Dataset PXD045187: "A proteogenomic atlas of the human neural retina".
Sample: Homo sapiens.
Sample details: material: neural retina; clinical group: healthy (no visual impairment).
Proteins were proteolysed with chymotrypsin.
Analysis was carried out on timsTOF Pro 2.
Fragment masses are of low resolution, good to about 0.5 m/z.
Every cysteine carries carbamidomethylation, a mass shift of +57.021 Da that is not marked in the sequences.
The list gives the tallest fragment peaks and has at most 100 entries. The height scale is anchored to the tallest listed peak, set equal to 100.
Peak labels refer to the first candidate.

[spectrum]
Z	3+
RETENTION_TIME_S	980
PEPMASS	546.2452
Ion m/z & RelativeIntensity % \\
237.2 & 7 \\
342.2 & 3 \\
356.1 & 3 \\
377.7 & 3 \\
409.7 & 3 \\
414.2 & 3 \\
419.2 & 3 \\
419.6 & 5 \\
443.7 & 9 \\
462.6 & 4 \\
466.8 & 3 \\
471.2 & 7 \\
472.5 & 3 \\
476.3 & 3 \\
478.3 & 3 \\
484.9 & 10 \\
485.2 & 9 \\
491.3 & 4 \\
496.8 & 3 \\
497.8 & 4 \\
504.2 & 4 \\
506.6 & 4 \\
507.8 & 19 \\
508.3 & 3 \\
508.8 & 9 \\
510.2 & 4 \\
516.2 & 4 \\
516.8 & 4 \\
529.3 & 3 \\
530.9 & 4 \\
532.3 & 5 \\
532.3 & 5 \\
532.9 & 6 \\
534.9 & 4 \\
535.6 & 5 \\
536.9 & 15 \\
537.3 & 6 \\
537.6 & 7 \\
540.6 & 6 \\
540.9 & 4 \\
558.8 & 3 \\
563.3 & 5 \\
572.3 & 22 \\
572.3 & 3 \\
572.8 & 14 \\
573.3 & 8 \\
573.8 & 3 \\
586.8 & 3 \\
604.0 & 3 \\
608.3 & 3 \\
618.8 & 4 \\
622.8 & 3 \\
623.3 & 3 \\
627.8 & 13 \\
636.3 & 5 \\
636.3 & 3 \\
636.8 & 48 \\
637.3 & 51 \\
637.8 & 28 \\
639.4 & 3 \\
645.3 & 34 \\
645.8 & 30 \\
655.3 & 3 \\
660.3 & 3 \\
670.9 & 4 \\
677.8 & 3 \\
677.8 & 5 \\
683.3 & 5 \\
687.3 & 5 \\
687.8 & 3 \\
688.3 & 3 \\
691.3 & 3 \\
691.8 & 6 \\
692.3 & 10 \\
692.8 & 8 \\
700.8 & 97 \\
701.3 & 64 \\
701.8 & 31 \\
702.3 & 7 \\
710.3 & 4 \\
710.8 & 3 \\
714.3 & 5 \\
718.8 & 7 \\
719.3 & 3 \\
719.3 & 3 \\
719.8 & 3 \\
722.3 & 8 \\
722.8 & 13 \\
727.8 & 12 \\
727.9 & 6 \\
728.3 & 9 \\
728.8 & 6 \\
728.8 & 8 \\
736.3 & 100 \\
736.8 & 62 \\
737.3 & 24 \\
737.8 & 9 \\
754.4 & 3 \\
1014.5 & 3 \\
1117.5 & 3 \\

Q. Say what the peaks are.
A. 237.2: y2, 623.3: y5, 342.2: b3, 639.4: b6, 754.4: b7, 1014.5: b9, 507.8: b9++, 572.3: b10++, 636.8: b11++, 700.8: b12++, 736.3: b13++, 627.8: b11-H2O++

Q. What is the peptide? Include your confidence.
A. GKRPAEDMEEEQAF
How sure: secure

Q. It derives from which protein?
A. Heterogeneous nuclear ribonucleoprotein K (HNRNPK, P61978), residues 20 to 33.

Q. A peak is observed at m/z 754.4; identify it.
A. It is b7 at m/z 754.4: the first 7 residues (GKRPAED), charge 1+.

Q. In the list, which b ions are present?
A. b3, b6, b7, b9, b10, b11, b12 and b13.

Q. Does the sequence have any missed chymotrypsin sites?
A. None.